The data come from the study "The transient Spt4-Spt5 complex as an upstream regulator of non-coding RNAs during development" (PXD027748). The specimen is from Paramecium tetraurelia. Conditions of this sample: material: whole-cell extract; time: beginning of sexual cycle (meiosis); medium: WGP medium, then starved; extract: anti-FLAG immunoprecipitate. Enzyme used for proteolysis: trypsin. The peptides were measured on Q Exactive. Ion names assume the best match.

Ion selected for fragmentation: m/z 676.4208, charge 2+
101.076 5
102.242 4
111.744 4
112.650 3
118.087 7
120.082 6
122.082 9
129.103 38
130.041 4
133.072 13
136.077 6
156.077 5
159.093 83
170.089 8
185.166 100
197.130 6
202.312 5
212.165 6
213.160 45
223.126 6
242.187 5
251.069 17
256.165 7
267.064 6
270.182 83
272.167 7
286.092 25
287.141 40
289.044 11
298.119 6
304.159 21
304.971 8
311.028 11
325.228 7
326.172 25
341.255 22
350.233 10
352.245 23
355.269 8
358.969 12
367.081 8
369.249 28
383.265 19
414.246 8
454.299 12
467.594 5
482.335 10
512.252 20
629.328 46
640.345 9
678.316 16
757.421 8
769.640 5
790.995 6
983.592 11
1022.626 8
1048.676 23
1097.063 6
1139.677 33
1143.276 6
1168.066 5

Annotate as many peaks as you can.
{"118.087": "y(1)", "629.328": "y(5)", "757.421": "y(6)", "983.592": "y(8)", "1139.677": "y(10)", "213.160": "b(2)", "270.182": "b(3)", "369.249": "b(4)", "482.335": "b(5)", "1048.676": "b(10)", "185.166": "a(2)", "242.187": "a(3)", "341.255": "a(4)", "197.130": "int. PV", "256.165": "int. VGV", "326.172": "int. PVE", "355.269": "int. LLK", "383.265": "int. GVLL", "512.252": "int. PVEW", "159.093": "imm(W)"}

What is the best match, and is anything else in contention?
IVGVLLKPVEWV
Chance of being right: 99%

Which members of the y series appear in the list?
y1, y5, y6, y8 and y10.

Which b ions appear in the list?
b2, b3, b4, b5 and b10.

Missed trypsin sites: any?
Count: 0.

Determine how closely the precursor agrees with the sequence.
The expected m/z is 676.4210, making the error -0.3 ppm.